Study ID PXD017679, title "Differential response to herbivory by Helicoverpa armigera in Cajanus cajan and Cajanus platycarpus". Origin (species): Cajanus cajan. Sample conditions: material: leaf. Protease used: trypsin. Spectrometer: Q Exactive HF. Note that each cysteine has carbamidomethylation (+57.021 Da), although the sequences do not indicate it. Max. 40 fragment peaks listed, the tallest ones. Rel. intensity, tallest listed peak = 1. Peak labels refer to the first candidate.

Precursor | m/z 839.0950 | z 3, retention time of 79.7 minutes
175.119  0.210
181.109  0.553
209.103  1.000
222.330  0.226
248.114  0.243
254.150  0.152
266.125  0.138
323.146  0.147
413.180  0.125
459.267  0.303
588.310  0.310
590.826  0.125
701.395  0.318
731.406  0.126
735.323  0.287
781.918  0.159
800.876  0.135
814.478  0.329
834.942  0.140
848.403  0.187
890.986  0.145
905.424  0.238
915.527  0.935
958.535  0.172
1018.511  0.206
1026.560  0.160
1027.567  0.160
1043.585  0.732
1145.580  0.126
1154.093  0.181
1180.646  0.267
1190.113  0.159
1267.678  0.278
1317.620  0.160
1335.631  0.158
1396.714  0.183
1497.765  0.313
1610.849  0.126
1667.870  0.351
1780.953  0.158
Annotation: 175.119 y1 +R | 459.267 y4 +NGL | 588.310 y5 +E | 701.395 y6 +I | 814.478 y7 +L | 915.527 y8 +T | 1043.585 y9 +Q | 1180.646 y10 +H | 590.826 y10++ | 1267.678 y11 +S | 1396.714 y12 +E | 1497.765 y13 +T | 1610.849 y14 +L | 1667.870 y15 +G | 1780.953 y16 +L | 890.986 y16++ | 1154.093 y21++ | 209.103 b2 +HA | 266.125 b3 +G | 323.146 b4 +G | 735.323 b7 +PWE | 848.403 b8 +L | 905.424 b9 +G | 1018.511 b10 +L | 1335.631 b13 +TES | 800.876 b15++ +HQ | 1026.560 y9-NH3 | 1145.580 y21-NH3++ | 248.114 b3-H2O | 1317.620 b13-H2O | 181.109 a2 | 413.180 internal PWE | 1027.567 y9-NH3 isotope
Peptide: HAGGPWELGLTESHQTLIENGLR (0.99)
Calculated monoisotopic mass: 2514.2615 Da
Mass error: +0.7 ppm
Share of listed intensity explained: 89%
Bonds covered: 17 of 22
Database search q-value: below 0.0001
Residues the ladder does not order: H1-A2, P5-E7, N20-L22